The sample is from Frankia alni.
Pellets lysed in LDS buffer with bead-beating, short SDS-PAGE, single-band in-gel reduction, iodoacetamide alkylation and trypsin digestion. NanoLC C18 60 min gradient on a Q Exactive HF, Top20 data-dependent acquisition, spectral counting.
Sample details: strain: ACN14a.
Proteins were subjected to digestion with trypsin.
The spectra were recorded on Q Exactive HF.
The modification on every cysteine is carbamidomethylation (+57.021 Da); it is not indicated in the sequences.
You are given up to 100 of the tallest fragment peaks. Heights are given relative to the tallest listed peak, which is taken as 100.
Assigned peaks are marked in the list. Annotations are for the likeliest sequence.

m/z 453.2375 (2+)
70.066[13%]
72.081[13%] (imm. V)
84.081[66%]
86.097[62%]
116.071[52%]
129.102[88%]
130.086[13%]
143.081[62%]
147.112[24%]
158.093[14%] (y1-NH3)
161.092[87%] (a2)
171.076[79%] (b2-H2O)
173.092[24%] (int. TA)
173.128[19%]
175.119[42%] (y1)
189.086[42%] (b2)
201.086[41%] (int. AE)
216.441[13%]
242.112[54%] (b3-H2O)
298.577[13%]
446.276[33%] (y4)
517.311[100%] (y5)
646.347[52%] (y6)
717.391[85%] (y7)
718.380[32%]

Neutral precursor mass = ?
904.460 Da, from (m/z − 1.00728) × 2.

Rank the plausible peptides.
STAEATVAR - high

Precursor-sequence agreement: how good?
The calculated m/z comes out at 453.2380, for an error of -1.1 ppm.